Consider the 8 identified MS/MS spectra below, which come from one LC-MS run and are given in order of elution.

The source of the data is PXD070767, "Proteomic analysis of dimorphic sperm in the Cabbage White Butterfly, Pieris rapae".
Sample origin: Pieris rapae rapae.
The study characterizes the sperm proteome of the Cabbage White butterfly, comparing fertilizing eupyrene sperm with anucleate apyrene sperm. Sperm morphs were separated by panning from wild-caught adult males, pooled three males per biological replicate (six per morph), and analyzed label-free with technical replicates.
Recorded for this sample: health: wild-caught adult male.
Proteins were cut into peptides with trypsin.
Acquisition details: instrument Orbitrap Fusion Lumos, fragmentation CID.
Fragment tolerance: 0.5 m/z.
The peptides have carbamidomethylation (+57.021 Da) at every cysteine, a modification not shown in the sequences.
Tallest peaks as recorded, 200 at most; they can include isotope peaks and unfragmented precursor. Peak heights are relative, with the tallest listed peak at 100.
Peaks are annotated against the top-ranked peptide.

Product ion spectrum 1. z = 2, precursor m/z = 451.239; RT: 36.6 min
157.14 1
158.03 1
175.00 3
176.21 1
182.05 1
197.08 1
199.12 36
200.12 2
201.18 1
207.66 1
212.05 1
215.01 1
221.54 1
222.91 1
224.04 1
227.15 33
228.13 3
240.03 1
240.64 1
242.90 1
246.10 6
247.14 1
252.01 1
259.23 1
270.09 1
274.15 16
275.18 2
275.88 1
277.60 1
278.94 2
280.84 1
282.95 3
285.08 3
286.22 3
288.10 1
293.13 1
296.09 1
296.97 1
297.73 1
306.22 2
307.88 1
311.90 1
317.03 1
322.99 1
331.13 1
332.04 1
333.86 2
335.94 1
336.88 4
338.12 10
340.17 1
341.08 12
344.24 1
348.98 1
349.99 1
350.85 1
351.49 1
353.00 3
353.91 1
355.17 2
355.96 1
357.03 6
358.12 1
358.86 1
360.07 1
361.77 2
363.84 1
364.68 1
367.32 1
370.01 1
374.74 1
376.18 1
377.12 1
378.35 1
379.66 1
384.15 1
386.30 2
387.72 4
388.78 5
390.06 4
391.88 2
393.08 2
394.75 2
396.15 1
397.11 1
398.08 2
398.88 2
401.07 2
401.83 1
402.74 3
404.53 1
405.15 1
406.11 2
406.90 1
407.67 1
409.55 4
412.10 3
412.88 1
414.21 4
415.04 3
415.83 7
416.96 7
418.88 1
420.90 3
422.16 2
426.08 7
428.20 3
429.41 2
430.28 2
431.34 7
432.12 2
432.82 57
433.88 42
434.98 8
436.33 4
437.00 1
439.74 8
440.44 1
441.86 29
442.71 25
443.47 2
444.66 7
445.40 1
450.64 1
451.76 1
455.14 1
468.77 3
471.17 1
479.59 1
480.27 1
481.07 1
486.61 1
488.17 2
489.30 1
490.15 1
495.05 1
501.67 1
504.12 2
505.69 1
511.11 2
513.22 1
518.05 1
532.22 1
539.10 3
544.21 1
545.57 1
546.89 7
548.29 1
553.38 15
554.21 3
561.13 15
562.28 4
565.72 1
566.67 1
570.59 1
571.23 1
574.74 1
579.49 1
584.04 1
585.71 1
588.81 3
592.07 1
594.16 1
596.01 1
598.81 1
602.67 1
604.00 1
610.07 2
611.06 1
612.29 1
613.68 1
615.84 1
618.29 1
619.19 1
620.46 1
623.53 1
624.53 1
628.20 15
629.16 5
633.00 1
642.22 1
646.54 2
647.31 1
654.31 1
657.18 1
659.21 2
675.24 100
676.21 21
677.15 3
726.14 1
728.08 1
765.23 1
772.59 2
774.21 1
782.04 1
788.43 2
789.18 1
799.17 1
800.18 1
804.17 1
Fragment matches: 175.00 y1, 199.12 a2, 227.15 b2, 274.15 y2, 338.12 y6 2+, 341.08 b3, 398.08 b4, 561.13 y5, 562.28 y5 M+1, 628.20 b6, 629.16 b6 M+1, 675.24 y6, 676.21 y6 M+1
Best hit: IINGDDVR (prob. 99%)
Source protein: Peptidase S1 domain-containing protein (PMACD_LOCUS12254, A0A821VSI8)

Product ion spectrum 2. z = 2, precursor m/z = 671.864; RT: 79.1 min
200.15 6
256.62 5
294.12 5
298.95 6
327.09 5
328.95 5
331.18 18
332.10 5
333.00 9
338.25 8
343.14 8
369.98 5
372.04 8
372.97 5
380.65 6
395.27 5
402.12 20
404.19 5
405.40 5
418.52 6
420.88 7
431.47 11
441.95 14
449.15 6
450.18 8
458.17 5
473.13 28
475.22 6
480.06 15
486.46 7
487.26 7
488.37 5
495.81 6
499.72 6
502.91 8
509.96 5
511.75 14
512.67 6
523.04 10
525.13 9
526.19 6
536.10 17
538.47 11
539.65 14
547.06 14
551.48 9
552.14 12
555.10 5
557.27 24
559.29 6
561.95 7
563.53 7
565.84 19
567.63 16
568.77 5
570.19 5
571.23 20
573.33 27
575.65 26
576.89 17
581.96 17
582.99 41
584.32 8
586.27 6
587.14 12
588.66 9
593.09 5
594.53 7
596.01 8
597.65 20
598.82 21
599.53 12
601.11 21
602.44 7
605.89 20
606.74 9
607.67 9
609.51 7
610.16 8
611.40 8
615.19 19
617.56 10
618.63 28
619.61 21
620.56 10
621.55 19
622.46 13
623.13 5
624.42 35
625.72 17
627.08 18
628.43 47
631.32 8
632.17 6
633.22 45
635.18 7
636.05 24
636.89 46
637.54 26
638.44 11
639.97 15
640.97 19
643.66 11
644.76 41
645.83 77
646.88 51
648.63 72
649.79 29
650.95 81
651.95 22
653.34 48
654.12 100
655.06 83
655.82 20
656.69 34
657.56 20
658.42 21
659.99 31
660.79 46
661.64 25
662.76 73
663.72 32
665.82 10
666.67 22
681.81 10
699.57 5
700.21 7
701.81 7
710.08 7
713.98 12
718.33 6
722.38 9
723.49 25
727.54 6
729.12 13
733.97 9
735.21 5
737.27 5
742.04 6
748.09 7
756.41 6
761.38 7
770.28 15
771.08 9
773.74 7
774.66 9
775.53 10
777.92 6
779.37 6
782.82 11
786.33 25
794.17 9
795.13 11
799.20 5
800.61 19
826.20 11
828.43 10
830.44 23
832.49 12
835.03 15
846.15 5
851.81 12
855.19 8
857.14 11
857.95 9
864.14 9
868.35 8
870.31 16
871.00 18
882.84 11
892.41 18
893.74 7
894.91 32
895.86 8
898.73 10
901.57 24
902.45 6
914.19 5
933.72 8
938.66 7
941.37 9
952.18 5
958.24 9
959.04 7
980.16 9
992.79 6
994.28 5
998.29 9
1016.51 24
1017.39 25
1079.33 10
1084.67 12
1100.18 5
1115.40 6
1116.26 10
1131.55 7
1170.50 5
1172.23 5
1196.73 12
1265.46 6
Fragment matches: 200.15 a3, 327.09 b4, 331.18 y3, 402.12 y4, 473.13 y5, 557.27 b6, 586.27 y6, 662.76 prec-H2O 2+, 786.33 y8, 870.31 b9, 901.57 y9, 902.45 y9 M+1, 941.37 b10, 1016.51 y10, 1196.73 b13
Best hit: GGLVDDEALAAALK (prob. 90%)

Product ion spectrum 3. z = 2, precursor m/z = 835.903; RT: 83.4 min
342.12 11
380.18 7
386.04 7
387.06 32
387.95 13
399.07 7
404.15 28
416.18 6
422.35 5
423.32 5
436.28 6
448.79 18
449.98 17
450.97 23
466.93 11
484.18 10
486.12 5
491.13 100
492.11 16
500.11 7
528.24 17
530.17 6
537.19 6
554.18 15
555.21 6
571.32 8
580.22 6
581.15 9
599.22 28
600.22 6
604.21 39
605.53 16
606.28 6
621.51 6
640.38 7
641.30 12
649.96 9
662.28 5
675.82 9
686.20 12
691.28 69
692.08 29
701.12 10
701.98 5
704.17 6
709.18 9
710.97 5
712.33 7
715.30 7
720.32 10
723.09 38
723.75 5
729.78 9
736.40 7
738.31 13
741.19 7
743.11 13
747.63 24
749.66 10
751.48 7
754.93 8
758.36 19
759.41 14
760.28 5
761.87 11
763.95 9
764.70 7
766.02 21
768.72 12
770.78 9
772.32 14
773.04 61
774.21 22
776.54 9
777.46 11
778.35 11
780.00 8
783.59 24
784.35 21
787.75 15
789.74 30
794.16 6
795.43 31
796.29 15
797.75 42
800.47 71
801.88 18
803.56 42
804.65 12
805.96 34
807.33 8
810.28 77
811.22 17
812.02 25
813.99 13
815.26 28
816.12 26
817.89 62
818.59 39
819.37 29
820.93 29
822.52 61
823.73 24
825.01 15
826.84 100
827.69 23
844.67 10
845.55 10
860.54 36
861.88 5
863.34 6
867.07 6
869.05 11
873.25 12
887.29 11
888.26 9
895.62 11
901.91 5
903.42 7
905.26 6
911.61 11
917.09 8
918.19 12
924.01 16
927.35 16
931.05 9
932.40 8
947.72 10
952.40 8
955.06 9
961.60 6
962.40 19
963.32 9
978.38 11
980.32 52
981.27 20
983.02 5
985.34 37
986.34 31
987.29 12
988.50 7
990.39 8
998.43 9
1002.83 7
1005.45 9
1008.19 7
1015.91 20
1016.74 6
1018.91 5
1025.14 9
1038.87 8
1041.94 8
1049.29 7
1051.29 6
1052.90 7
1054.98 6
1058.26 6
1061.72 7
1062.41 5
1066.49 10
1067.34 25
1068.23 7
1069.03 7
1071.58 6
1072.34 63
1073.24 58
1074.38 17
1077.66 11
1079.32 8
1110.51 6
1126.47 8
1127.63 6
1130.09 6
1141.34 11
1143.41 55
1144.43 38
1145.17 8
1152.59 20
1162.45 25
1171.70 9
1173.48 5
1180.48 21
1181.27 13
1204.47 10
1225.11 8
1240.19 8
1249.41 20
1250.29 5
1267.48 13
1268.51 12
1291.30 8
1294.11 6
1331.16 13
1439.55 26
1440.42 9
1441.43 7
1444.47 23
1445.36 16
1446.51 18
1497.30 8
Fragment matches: 342.12 b3, 386.04 y4-H2O, 387.06 y4-NH3, 399.07 b4, 404.15 y4, 491.13 y5, 492.11 y5 M+1, 500.11 a5, 528.24 b5, 581.15 b6-H2O, 599.22 b6, 600.22 b6 M+1, 604.21 y6, 686.20 b7, 691.28 y7, 692.08 y7 M+1, 815.26 b8-H2O, 826.84 prec-H2O 2+, 952.40 a9, 980.32 b9, 981.27 b9 M+1, 985.34 y9, 1049.29 b10-H2O, 1067.34 b10, 1068.23 b10 M+1, 1072.34 y10, 1126.47 y11-NH3, 1127.63 y11-NH3 M+1, 1143.41 y11, 1144.43 y11 M+1, 1162.45 b11-H2O, 1180.48 b11, 1267.48 b12, 1268.51 b12 M+1, 1439.55 b14, 1440.42 b14 M+1, 1444.47 y14, 1445.36 y14 M+1
Best hit: LIDGEASFFSISGDGR (prob. 99%)

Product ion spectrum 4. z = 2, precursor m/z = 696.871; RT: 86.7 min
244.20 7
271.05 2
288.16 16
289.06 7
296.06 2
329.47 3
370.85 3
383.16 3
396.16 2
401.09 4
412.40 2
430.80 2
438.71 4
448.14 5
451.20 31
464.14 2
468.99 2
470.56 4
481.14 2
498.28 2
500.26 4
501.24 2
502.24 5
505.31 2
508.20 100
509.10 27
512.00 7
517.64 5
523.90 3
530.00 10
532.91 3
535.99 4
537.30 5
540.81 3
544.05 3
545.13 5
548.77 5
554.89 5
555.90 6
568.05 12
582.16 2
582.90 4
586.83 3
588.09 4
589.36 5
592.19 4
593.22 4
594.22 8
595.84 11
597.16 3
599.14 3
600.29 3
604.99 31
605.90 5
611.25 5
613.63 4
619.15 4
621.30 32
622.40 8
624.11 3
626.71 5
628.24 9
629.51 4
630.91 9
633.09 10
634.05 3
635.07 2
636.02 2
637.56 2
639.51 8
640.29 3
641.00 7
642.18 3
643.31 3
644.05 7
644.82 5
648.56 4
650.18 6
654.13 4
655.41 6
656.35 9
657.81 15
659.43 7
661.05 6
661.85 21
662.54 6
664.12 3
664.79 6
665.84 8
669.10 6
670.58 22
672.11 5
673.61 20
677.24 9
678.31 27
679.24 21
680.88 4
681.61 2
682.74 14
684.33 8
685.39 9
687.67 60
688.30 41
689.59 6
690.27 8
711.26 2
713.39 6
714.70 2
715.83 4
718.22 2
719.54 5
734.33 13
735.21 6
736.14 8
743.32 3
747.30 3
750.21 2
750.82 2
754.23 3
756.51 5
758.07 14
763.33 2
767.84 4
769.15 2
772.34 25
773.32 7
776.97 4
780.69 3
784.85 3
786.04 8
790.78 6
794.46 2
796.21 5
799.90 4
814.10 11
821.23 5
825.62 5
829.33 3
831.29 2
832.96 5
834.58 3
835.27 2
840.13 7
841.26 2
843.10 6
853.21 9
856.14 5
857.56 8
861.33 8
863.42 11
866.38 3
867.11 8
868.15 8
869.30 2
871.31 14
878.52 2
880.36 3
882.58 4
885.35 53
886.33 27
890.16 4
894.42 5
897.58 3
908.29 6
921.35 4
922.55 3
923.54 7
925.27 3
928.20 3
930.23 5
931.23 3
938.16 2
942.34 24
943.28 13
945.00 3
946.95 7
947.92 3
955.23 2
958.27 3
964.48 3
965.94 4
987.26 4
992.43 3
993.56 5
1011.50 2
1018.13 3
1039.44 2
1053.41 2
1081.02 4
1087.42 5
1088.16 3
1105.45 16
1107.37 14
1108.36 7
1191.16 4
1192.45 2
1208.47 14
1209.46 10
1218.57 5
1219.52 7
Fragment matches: 288.16 y2, 401.09 b4, 451.20 y3, 508.20 y4, 509.10 y4 M+1, 595.84 y10-H2O 2+, 604.99 y10 2+, 621.30 y5, 622.40 y5 M+1, 687.67 prec-H2O 2+, 734.33 y6, 735.21 y6 M+1, 754.23 b7-H2O, 772.34 b7, 773.32 b7 M+1, 863.42 y7, 885.35 b8, 886.33 b8 M+1, 942.34 b9, 943.28 b9 M+1, 992.43 y8, 1087.42 b10-H2O, 1105.45 b10, 1107.37 y9, 1108.36 y9 M+1, 1208.47 y10, 1209.46 y10 M+1, 1218.57 b11
Best hit: ALTDEELLGYLR (prob. 99%)
Source protein: Adenylate kinase 7 (PIBRA_LOCUS3658, A0A9P0X7Q9)

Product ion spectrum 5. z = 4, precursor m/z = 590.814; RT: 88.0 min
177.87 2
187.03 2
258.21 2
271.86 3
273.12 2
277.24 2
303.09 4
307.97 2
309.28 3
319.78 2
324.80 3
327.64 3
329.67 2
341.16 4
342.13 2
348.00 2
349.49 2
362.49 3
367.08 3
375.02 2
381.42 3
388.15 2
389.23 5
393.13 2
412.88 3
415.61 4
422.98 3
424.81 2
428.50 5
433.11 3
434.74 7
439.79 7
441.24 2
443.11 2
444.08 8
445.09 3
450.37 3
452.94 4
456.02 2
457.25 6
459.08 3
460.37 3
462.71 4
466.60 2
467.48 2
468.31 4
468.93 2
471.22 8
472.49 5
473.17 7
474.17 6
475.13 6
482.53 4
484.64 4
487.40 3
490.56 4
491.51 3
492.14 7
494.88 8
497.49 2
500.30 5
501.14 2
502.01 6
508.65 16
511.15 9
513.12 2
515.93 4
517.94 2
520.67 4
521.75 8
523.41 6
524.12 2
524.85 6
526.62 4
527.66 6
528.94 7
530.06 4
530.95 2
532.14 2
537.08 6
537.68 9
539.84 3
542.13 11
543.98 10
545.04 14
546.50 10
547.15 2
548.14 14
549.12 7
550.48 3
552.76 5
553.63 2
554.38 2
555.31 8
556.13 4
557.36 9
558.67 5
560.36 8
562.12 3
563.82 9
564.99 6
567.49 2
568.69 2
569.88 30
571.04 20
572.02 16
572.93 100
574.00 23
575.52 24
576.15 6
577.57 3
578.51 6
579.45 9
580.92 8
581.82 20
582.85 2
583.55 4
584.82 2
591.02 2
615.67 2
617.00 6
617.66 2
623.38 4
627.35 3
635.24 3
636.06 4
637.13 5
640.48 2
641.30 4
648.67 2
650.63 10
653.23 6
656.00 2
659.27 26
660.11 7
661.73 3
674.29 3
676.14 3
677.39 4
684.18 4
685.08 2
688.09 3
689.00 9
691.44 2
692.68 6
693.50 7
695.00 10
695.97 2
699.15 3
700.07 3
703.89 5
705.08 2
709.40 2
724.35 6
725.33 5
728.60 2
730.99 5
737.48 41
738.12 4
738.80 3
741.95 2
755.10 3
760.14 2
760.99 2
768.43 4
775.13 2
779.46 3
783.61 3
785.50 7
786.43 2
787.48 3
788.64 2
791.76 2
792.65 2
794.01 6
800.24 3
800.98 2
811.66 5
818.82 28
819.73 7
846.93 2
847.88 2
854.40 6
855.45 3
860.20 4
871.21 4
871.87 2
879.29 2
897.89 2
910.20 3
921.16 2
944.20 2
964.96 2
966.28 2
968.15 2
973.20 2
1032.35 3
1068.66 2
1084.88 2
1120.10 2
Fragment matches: 341.16 b4, 511.15 b6, 546.50 y15 3+, 555.31 y5, 556.13 y5 M+1, 569.88 y16 3+ or b18 3+, 659.27 y12 2+, 724.35 b9, 737.48 y14 2+, 818.82 y15 2+
Best hit: VAAVLGAAAYGVSQSLFTVEGGHR (prob. 90%)
Source protein: Prohibitin (PIBRA_LOCUS1892, A0A9P0T694)

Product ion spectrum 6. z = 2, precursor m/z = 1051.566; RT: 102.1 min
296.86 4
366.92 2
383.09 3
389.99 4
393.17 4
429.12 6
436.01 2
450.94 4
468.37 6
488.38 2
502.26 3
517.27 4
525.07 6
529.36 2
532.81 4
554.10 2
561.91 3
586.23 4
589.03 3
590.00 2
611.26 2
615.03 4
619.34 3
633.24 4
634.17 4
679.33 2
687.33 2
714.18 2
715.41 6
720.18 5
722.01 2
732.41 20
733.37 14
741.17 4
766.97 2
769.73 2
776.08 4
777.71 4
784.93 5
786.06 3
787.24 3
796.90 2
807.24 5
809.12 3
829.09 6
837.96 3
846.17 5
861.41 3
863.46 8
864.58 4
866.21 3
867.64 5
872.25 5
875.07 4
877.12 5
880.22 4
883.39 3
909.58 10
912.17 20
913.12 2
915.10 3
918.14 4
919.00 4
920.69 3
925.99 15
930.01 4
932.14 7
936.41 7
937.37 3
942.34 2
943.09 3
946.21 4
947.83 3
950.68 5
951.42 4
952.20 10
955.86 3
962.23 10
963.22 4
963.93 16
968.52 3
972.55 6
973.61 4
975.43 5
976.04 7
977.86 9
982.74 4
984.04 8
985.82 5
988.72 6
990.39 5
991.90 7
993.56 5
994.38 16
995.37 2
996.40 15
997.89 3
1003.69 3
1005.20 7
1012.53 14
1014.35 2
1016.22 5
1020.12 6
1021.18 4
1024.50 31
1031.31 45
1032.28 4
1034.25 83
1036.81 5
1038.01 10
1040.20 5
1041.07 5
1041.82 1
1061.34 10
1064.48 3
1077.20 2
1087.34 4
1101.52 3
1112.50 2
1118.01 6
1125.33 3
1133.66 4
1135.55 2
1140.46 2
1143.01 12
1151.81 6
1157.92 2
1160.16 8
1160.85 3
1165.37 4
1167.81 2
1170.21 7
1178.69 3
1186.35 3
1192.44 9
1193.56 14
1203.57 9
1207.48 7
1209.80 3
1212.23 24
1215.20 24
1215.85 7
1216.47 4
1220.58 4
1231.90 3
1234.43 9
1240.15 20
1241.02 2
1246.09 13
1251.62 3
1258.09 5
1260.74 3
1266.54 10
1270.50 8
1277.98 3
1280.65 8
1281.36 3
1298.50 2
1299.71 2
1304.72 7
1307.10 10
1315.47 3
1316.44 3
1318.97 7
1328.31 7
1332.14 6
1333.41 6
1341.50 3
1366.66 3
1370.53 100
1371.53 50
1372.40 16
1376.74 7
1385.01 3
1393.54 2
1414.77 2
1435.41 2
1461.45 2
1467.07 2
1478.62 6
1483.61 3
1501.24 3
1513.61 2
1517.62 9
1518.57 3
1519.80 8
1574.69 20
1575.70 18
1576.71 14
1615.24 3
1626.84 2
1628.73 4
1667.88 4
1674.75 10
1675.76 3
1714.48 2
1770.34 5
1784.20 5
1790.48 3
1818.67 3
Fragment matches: 429.12 b4, 714.18 b7-H2O, 732.41 b7, 942.34 b9, 962.23 y8, 963.22 y8 M+1, 1061.34 y9, 1140.46 b11, 1366.66 b13-H2O, 1370.53 y12, 1371.53 y12 M+1, 1513.61 b14, 1517.62 y13, 1518.57 y13 M+1, 1574.69 y14, 1575.70 y14 M+1, 1626.84 b15
Best hit: VSEIVGFPIVVDEELSLEK (prob. 90%)

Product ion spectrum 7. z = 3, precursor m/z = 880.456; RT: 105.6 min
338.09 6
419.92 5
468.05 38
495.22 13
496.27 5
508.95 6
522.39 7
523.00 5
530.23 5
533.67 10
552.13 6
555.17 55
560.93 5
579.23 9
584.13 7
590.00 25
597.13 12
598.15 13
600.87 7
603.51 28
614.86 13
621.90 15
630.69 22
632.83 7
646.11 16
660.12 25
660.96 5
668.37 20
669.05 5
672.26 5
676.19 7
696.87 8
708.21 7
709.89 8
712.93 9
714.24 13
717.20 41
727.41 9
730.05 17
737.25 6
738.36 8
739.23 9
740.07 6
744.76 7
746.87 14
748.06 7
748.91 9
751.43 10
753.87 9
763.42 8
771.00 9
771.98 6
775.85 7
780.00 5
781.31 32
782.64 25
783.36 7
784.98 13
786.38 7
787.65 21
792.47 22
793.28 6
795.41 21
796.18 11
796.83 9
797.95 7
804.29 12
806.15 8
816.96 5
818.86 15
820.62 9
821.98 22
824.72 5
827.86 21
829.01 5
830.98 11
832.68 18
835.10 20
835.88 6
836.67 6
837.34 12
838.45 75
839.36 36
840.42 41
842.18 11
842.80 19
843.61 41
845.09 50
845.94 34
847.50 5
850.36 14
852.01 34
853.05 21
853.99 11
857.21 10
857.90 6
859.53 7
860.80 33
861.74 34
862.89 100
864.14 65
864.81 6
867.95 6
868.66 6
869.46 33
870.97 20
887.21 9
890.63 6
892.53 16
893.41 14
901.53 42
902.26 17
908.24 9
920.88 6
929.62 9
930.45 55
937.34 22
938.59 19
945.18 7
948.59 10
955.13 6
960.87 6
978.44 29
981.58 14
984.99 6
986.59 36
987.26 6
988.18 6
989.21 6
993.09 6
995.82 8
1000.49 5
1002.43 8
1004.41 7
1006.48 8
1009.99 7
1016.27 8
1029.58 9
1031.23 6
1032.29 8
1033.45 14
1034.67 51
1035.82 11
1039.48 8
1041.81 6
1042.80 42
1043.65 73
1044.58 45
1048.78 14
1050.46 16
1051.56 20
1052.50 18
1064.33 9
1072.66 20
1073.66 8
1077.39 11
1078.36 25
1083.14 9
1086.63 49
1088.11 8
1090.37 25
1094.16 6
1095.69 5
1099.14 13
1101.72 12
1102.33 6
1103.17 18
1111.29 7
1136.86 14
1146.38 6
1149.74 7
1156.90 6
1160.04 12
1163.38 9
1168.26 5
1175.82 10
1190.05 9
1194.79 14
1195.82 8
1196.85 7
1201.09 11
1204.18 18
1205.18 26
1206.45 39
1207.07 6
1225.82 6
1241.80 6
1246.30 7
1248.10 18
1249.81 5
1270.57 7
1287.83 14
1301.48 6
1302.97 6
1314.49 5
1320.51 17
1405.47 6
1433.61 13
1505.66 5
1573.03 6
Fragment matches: 468.05 y4, 555.17 y5, 660.12 b13 2+, 668.37 y6, 717.20 b14 2+ or y14 2+, 781.31 y7, 795.41 b16 2+, 838.45 y8, 839.36 y8 M+1, 852.01 b17 2+, 901.53 b18 2+, 908.24 b9-NH3, 930.45 b19 2+, 937.34 y9, 986.59 b20 2+, 1042.80 b21 2+, 1050.46 y10, 1086.63 b22 2+, 1160.04 b23 2+, 1206.45 b12 or y12, 1320.51 y13, 1433.61 b14 or y14
Best hit: NVCNHDAGGPAILNGVLVGILSFSSK (prob. 90%)
Source protein: Peptidase S1 domain-containing protein (PIBRA_LOCUS1333, A0A9P0STV4)

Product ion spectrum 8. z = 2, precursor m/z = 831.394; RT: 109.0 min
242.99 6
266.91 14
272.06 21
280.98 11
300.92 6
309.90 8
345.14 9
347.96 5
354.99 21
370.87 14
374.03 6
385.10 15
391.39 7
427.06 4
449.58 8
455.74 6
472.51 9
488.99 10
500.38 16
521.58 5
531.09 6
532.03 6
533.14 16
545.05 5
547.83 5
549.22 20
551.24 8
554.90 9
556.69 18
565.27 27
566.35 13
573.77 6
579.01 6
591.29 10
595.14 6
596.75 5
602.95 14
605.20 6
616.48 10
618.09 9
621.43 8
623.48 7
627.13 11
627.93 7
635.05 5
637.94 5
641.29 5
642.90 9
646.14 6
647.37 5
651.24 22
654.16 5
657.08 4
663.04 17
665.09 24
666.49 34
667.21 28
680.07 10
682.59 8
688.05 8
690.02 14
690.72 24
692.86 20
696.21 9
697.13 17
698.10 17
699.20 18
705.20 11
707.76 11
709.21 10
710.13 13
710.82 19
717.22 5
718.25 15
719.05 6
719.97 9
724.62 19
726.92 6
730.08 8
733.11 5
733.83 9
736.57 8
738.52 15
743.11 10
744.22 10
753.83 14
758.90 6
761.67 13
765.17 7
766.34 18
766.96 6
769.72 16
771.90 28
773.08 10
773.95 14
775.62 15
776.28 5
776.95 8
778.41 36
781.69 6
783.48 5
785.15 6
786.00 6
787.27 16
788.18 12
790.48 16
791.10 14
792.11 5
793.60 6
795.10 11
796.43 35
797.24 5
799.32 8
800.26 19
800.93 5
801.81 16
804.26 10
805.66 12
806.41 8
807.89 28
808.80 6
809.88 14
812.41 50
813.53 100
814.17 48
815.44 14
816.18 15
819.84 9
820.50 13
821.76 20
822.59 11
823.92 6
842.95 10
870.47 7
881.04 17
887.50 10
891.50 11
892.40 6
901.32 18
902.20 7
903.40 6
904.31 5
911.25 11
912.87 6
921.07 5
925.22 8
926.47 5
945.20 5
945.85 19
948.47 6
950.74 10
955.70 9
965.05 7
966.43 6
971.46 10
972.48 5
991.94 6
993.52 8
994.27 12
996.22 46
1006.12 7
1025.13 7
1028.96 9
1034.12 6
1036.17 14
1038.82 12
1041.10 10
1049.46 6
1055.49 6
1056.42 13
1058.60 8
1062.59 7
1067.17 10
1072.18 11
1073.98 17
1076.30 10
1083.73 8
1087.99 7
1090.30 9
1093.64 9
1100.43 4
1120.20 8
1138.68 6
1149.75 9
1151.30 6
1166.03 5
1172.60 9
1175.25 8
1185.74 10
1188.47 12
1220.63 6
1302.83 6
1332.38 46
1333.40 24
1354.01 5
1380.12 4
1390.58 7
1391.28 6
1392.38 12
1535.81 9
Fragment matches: 242.99 b2, 272.06 y2, 385.10 y3, 427.06 b4, 500.38 y4, 666.49 y10 2+, 778.41 y6, 1055.49 y8-NH3, 1332.38 y10, 1333.40 y10 M+1, 1390.58 b11
Best hit: (ac)-SISPYFFDYDLPR (prob. 90%)